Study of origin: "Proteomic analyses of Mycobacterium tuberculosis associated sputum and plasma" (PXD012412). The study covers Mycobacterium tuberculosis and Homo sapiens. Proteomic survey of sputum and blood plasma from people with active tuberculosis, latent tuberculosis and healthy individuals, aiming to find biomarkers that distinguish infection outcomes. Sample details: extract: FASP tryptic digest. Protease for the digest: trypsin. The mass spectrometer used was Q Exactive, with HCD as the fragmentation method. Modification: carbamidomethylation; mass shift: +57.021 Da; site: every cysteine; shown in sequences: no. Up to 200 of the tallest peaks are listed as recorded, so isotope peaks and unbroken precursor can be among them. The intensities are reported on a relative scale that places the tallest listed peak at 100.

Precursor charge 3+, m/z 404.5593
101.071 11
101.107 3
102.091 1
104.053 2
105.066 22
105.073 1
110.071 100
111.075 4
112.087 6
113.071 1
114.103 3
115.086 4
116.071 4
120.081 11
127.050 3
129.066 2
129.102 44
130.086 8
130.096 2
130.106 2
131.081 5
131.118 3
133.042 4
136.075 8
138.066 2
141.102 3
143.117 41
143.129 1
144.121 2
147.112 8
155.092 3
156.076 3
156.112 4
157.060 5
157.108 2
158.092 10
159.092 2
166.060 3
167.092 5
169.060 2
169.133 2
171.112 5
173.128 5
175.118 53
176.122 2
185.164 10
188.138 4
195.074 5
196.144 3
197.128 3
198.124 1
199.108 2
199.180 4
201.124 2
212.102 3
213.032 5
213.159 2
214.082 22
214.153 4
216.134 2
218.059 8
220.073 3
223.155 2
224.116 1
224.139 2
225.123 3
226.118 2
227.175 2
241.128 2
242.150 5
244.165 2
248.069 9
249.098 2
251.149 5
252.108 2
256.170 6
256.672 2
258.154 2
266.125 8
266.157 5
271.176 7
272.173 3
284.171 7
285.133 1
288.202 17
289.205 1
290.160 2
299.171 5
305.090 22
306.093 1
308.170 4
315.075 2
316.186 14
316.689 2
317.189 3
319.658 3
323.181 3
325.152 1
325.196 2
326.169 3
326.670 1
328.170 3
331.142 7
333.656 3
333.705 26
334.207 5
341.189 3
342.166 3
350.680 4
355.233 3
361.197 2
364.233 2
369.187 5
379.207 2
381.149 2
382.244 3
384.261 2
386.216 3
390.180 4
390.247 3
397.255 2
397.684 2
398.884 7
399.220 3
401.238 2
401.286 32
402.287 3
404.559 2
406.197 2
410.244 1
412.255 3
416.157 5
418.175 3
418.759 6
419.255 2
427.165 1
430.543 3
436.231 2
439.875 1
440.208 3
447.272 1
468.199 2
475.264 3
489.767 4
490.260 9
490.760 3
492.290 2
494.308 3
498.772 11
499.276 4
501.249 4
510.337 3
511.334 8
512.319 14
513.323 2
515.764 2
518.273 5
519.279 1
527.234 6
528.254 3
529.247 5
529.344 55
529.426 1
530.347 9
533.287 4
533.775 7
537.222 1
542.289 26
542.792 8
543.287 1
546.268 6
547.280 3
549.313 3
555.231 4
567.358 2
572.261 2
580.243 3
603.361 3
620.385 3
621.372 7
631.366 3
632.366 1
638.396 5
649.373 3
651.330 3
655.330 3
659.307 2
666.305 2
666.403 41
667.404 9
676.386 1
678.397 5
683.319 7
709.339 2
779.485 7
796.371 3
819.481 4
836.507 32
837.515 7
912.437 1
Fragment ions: 175.118 is y1, 288.202 is y2, 401.286 is y3, 529.344 is y4, 666.403 is y5, 333.705 is y5(2+), 779.485 is y6, 390.247 is y6(2+), 836.507 is y7, 418.759 is y7(2+), 498.772 is y8(2+), 542.289 is y9(2+), 216.134 is b2, 546.268 is b5, 342.166 is b6(2+), 406.197 is b7(2+), 157.108 is y1-18, 158.092 is y1-17, 271.176 is y2-17, 384.261 is y3-17, 511.334 is y4-18, 512.319 is y4-17, 649.373 is y5-17, 819.481 is y7-17, 410.244 is y7-17(2+), 490.260 is y8-17(2+), 533.287 is y9-18(2+), 533.775 is y9-17(2+), 198.124 is b2-18, 199.108 is b2-17, 416.157 is b4-17, 528.254 is b5-18, 529.247 is b5-17, 666.305 is b6-17, 333.656 is b6-17(2+), 397.684 is b7-17(2+), 101.107 is a1, 188.138 is a2, 518.273 is a5, 398.884 is p-17(3+), 404.559 is p(3+), 143.117 is int(GL-28), 171.112 is int(GL), 199.180 is int(LL-28), 214.153 is int(QL-28), 218.059 is int(CG), 220.073 is int(SC-28), 223.155 is int(LH-28), 227.175 is int(LL), 242.150 is int(QL), 248.069 is int(SC), 251.149 is int(LH), 266.125 is int(HQ), 305.090 is int(SCG), 308.170 is int(GLH), 331.142 is int(CGL), 355.233 is int(QLL), 379.207 is int(LHQ), 418.175 is int(SCGL), 436.231 is int(GLHQ), 468.199 is int(CGLH), 492.290 is int(LHQL), 101.071 is imm. Q, 110.071 is imm. H, 112.087 is imm. R-17, 133.042 is imm. C(cam), 111.075 is imm. H 13C, 144.121 is int(GL-28) 13C, 176.122 is y1 13C, 289.205 is y2 13C, 306.093 is int(SCG) 13C, 334.207 is y5(2+) 13C, 399.220 is p-17(3+) 13C, 402.287 is y3 13C, 490.760 is y8-17(2+) 13C, 499.276 is y8(2+) 13C, 513.323 is y4-17 13C, 519.279 is a5 13C, 530.347 is y4 13C, 542.792 is y9(2+) 13C, 667.404 is y5 13C, 837.515 is y7 13C
Potential peptides:
1. KSCGLHQLLR (confident, 99%)
PTMs: only the fixed ones | Molecular formula: C51H90N18O14S | Monoisotopic mass: 1210.6605 Da | Precursor error: -3.6 ppm | Cleavages seen: 9 of 9